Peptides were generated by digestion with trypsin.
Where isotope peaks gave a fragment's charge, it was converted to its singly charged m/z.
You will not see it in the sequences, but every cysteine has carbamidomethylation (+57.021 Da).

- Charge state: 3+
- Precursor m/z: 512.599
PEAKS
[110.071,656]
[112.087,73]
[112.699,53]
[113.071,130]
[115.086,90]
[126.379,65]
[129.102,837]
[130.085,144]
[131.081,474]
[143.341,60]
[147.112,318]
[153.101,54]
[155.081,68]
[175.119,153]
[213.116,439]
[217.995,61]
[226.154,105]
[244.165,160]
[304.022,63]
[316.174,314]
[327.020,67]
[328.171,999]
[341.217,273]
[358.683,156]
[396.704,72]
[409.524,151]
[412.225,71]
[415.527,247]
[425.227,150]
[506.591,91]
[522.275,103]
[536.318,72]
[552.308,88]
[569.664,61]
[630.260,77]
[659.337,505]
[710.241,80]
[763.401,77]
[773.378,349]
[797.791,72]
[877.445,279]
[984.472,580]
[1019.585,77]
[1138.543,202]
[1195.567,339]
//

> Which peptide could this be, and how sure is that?
RGGGPPHGGPGGPGGPPK
Match confidence: 99%

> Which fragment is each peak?
110.071: H immonium
112.087: R-NH3 immonium
129.102: y1-H2O
130.085: y1-NH3
147.112: y1
155.081: int GP
213.116: b5^2
226.154: y2-H2O
244.165: y2
328.171: b4
341.217: y3
358.683: b8^2
425.227: b5
506.591: p-H2O^3
522.275: b6
552.308: y6
659.337: b7
763.401: y9
773.378: b9
877.445: y11
984.472: b12
1138.543: b14
1195.567: b15